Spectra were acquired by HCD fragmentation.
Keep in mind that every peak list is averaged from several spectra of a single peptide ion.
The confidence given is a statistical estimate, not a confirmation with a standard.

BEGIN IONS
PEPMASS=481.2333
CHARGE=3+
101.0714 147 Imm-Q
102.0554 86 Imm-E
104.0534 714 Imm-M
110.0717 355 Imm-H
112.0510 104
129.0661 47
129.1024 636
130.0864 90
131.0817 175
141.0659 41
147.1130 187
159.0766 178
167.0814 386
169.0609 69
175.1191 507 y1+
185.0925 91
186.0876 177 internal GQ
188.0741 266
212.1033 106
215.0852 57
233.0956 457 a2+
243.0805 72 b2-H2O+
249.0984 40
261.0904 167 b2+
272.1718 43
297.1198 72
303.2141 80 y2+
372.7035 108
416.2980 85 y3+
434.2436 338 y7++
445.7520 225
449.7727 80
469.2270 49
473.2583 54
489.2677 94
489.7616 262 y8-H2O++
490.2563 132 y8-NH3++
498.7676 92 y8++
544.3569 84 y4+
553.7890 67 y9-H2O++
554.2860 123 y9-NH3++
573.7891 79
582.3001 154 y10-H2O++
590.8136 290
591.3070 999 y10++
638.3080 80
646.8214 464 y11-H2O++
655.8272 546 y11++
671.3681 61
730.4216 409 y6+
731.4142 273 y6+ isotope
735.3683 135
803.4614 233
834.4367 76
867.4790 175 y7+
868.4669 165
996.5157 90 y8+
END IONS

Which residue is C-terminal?
R, arginine.

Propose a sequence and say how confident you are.
MEGQQ[+0.9840]HGEQLKR (confidence 95%) / MEGQ[+0.9840]QHGEQLKR (confidence 5%)
The doubt is over which residue is modified.

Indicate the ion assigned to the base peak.
The m/z 591.3070 peak is y10++, meaning the last 10 residues (GQQHGEQLKR), charge 2+.